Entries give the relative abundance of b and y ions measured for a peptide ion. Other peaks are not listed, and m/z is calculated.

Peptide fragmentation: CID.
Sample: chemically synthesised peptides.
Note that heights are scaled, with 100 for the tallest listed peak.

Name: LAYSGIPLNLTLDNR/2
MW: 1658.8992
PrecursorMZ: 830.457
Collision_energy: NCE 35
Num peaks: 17
289.16 2 y2
404.19 1 y3
492.25 6 b5
517.27 2 y4
528.30 1 y9(2+)
605.33 21 b6
618.32 5 y5
731.40 2 y6
738.40 8 y13(2+)
815.47 1 b8
845.45 3 y7
1042.59 2 b10
1055.58 100 y9
1143.64 1 b11
1168.67 2 y10
1225.69 4 y11
1312.72 2 y12

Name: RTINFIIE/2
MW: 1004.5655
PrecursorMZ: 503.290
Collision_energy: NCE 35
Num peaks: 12
148.06 12 y1
243.15 1 b4(2+)
261.14 52 y2
371.24 1 b3
373.22 25 b6(2+)
374.23 5 y3
429.76 98 b7(2+)
485.28 7 b4
521.30 2 y4
632.35 11 b5
745.44 100 b6
858.52 73 b7

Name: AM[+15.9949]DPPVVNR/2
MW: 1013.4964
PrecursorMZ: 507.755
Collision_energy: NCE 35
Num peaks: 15
219.08 19 b2
289.16 11 y2
334.11 52 b3
341.21 17 y6(2+)
388.23 26 y3
398.72 4 y7(2+)
431.16 3 b4
472.24 6 y8(2+)
487.30 2 y4
584.35 9 y5
627.28 17 b6
681.40 100 y6
726.35 9 b7
796.43 81 y7
840.39 2 b8

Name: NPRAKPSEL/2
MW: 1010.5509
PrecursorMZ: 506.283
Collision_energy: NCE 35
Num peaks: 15
261.14 4 y2
332.70 9 b6(2+)
348.18 5 y3
368.20 11 b3
376.21 7 b7(2+)
400.73 9 y7(2+)
439.24 11 b4
440.74 53 b8(2+)
445.23 68 y4
449.26 100 y8(2+)
567.34 98 b5
573.32 4 y5
644.36 7 y6
664.39 4 b6
751.42 5 b7

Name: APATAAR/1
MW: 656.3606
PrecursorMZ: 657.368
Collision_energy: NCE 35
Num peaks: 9
240.13 10 b3
246.16 7 y2
317.19 18 y3
341.18 47 b4
412.22 76 b5
418.24 48 y4
483.26 55 b6
489.28 100 y5
586.33 20 y6

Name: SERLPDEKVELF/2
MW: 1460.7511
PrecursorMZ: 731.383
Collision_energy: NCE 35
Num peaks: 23
217.08 1 b2
279.17 5 y2
373.18 18 b3
408.21 4 y3
440.23 2 y7(2+)
478.25 8 b8(2+)
486.27 34 b4
507.28 3 y4
527.78 24 b9(2+)
583.32 17 b5
592.30 48 b10(2+)
623.35 11 y10(2+)
635.38 14 y5
648.84 100 b11(2+)
687.87 5 y11(2+)
698.35 77 b6
764.42 26 y6
827.39 35 b7
955.48 22 b8
976.50 6 y8
1054.55 25 b9
1089.58 3 y9
1183.60 8 b10

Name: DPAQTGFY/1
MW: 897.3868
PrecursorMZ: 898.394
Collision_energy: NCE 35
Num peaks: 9
284.12 3 b3
412.18 15 b4
487.22 4 y4
513.23 17 b5
570.25 16 b6
615.28 10 y5
686.31 3 y6
717.32 100 b7
783.37 3 y7